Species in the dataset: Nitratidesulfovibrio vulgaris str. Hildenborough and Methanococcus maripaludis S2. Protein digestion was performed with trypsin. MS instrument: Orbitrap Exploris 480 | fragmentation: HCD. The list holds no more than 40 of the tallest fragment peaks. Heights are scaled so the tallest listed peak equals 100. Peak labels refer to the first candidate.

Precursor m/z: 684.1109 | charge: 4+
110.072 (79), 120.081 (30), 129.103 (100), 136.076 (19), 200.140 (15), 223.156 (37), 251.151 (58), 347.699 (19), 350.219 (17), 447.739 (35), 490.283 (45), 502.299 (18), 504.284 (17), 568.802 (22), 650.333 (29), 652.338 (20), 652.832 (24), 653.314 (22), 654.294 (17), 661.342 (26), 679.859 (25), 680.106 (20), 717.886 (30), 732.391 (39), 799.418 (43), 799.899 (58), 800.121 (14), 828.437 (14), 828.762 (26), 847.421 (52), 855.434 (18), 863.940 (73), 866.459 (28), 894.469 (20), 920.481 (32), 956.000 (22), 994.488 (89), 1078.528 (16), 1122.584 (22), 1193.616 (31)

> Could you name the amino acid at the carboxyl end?
Glutamate, symbol E.

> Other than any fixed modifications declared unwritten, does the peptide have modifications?
Negative.

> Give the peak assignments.
502.299 is y4; 732.391 is y6 +TE; 847.421 is y7 +D; 994.488 is y8 +F; 1122.584 is y9 +K; 1193.616 is y10 +A; 661.342 is y11++ +Q; 717.886 is y12++ +I; 799.418 is y13++ +Y; 863.940 is y14++ +E; 920.481 is y15++ +I; 956.000 is y16++ +A; 828.437 is y21+++; 251.151 is b2 +HL; 350.219 is b3 +V; 347.699 is b6++ +TKD; 894.469 is b8 +EA; 447.739 is b8++; 504.284 is b9++ +I; 568.802 is b10++ +E; 650.333 is b11++ +Y; 652.338 is y11-H2O++; 652.832 is y11-NH3++; 223.156 is a2; 679.859 is prec-NH3++++; 200.140 is internal AK; 110.072 is imm H; 120.081 is imm F; 136.076 is imm Y; 680.106 is prec-NH3++++ isotope

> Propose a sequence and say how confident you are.
HLVTKDEAIEYIQAKFDTEVVRE
Match confidence: confident, 99%
Alternatives: none close